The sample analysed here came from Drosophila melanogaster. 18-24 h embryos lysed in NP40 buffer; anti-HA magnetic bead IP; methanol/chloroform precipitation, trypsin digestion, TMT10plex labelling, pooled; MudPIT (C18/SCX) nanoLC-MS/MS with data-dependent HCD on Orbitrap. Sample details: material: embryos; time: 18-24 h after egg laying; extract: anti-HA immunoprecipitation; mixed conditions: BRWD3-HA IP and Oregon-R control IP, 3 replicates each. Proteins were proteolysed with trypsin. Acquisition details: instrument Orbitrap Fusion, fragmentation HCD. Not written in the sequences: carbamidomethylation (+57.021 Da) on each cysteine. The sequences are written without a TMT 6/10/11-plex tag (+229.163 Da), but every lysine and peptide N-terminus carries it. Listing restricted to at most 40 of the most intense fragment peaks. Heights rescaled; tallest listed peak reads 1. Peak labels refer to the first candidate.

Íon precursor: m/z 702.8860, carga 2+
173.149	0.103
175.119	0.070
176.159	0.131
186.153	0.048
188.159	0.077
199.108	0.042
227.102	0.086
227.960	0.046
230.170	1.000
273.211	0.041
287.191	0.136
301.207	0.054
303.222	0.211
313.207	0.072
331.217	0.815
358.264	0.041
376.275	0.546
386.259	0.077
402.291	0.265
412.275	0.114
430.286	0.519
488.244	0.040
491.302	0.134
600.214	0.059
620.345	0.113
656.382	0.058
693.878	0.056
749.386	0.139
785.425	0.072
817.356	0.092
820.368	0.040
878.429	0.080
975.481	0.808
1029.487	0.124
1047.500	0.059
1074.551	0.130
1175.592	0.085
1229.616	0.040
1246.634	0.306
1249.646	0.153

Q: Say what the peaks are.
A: 376.28: y1, 491.30: y2, 620.35: y3, 749.39: y4, 878.43: y5, 975.48: y6, 488.24: y6 2+, 1074.55: y7, 331.22: b1, 430.29: b2, 656.38: b4, 785.43: b5, 1029.49: b7, 358.26: y1-H2O, 412.28: b2-H2O, 303.22: a1, 402.29: a2, 693.88: prec-H2O 2+, 199.11: internal PE-CO, 227.10: internal PE, 600.21: internal PEEED, 230.17: whole tag

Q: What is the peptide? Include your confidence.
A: TVPEEEDK 0.99

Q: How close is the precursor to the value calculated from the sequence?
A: The expected m/z is 702.8848, making the error +1.8 ppm.

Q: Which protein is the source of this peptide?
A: Dumpy, isoform Q (dpy, M9PB30), residues 1615 to 1622.

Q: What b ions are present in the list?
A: b1, b2, b4, b5 and b7.